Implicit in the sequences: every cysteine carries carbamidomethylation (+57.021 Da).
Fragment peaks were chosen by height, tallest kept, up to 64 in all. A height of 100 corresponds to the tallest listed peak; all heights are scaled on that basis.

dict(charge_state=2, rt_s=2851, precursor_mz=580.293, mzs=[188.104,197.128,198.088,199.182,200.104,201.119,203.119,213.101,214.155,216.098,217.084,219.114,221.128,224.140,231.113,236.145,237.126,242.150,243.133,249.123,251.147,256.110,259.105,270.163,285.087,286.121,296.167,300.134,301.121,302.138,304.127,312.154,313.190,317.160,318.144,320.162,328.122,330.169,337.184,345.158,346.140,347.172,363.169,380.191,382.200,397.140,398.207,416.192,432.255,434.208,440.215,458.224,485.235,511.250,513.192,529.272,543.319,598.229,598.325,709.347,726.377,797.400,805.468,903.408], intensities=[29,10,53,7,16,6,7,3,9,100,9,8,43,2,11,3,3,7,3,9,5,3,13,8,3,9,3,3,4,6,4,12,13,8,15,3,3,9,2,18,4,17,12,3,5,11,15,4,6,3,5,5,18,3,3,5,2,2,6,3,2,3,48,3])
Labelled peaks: 398.207 = y3+ | 485.235 = y4+ | 598.325 = y5+ | 726.377 = y6+ | 797.400 = y7+ | 216.098 = b2+ | 363.169 = b3+ | 434.208 = b4+ | 380.191 = y3-H2O+ | 709.347 = y6-NH3+ | 198.088 = b2-H2O+ | 345.158 = b3-H2O+ | 346.140 = b3-NH3+ | 416.192 = b4-H2O+ | 188.104 = a2+ | 200.104 = internal AQ | 214.155 = internal QL-CO | 217.084 = internal SE | 219.114 = internal FA | 221.128 = internal TF-CO | 231.113 = internal TF-H2O | 242.150 = internal QL | 243.133 = internal EL | 249.123 = internal TF | 312.154 = internal LSE-H2O | 313.190 = internal AQL | 320.162 = internal TFA | 330.169 = internal LSE | 347.172 = internal FAQ | 458.224 = internal QLSE
Best match: NTFAQLSELH
Conf.: 99%
Next best: nothing close
Mods: none | Elemental formula: C51H78N14O17 | Intensity explained: 67% | Backbone bonds with an ion: 6 of 9 | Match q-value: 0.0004 | Observed mass: 1158.571 Da | Cleavage: one end was not made by the enzyme | Residues the ladder does not order: N1-T2, E8-H10

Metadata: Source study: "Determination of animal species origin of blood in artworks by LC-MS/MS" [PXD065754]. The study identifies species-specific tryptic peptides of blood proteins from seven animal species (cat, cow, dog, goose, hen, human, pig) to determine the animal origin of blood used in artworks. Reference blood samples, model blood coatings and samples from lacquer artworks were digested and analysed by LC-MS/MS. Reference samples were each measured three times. Recorded for this sample: extract: tryptic peptide digest. Enzyme used for proteolysis: trypsin. Analysis was carried out on timsTOF HT.